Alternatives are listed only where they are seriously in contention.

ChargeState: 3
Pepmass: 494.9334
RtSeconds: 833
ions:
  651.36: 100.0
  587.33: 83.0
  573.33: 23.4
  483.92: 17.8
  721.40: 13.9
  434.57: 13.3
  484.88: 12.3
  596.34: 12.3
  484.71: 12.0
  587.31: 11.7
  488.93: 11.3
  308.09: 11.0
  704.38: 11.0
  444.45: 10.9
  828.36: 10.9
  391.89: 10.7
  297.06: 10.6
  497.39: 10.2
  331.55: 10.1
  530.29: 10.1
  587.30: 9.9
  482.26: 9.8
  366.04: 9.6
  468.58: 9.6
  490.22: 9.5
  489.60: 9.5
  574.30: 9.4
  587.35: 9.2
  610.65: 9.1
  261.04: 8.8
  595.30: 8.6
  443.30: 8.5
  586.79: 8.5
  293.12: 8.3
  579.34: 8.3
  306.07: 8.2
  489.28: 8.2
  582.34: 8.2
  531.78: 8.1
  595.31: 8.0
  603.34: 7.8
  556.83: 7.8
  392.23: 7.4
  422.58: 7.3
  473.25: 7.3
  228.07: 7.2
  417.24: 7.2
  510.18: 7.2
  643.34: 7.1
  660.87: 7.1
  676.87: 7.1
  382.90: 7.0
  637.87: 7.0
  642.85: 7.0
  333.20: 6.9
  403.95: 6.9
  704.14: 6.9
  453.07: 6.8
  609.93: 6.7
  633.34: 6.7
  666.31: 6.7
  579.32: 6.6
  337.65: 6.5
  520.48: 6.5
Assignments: y6+ = 721.40, b11++ = 587.33, b12++ +Q = 651.36, y2-NH3+ = 293.12, y5-NH3+ = 633.34, y6-NH3+ = 704.38, y11-NH3++ = 595.31, b4-NH3+ = 473.25, b12-NH3++ = 642.85, prec-H2O+++ = 488.93
Proposed sequence: YLRGSGQARALQY [90%]
Mods: none; Precursor error: +3.0 ppm; Matched intensity: 34%; Bonds covered: 3 of 12; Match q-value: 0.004; Protein: Peroxisomal bifunctional enzyme (Ehhadh, Q9DBM2); Protein positions: 256-268; Species: Mus musculus; Measured neutral mass: 1481.778 Da

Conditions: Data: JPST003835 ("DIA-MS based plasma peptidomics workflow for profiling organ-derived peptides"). The sample derives from Mus musculus. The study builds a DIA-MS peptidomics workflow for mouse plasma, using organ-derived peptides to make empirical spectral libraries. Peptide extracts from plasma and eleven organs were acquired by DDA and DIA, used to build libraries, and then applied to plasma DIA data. Sample conditions: material: liver; extract: endogenous peptide extract. Protease treatment was omitted before the peptides were measured. Instrument for these spectra: timsTOF HT.